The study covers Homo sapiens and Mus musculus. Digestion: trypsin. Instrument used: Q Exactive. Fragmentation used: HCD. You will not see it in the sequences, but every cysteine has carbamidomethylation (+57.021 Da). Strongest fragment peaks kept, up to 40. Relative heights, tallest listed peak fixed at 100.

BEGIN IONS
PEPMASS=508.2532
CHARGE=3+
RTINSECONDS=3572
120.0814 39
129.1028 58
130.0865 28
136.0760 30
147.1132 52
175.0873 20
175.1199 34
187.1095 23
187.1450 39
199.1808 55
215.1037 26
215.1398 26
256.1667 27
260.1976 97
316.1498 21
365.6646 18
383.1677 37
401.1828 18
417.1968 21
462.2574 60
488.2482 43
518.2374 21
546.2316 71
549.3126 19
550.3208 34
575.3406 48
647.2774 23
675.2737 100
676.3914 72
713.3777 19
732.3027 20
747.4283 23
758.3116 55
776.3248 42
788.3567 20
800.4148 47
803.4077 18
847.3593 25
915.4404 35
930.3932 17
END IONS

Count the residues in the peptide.
13 residues.

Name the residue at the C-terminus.
It is lysine (K).

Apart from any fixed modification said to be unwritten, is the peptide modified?
Yes: cyclisation to pyroglutamate on the N-terminus.

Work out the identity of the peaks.
147.1132 y1 +K, 260.1976 y2 +I, 462.2574 y4 +SD, 575.3406 y5 +L, 676.3914 y6 +T, 747.4283 y7 +A, 383.1677 b3 +(-17.03)-QRD, 546.2316 b4 +Y, 675.2737 b5 +E, 776.3248 b6 +T, 847.3593 b7 +A, 129.1028 y1-H2O, 130.0865 y1-NH3, 758.3116 b6-H2O, 930.3932 b8-H2O, 518.2374 a4, 647.2774 a5, 187.1450 int(TL-CO), 215.1398 int(TL), 316.1498 int(LSD), 417.1968 int(TLSD), 136.0760 Y immonium

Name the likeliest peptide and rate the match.
(-17.03)-QRDYETATLSDIK (near certain)